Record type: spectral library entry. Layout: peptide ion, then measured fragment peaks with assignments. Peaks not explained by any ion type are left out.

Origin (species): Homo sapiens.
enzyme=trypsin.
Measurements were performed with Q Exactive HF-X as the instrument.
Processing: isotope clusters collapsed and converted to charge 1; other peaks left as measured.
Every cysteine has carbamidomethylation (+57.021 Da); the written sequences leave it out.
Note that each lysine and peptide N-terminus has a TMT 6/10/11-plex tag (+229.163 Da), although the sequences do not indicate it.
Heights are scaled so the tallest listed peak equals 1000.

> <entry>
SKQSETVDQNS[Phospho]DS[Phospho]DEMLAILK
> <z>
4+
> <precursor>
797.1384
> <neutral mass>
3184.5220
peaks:
104.053[81] "imm M"
157.134[82] "int LA-CO"
185.128[60] "int LA"
230.170[288] "tag ion"
376.276[863] "y1+"
489.360[1000] "y2+"
509.800[78] "b5++"
602.444[457] "y3+"
673.482[509] "y4+"
786.566[135] "y5+"
802.519[53] "b3+"
1119.641[282] "b6+"
1190.715[97] "a7+"
1200.699[48] "b7-H2O+"
1218.709[510] "b7+"
1333.738[710] "b8+"
1433.803[65] "a9+"
1461.797[404] "b9+"
1558.823[56] "b10-NH3+"
1575.840[339] "b10+"
1644.860[120] "b11-H3PO4+"
1759.888[125] "b12-H3PO4+"
1857.864[36] "b12+"
2041.914[181] "b14-H3PO4+"
2170.956[255] "b15-H3PO4+"
2268.932[38] "b15+"
2301.997[54] "b16-H3PO4+"
Reliability: 0.99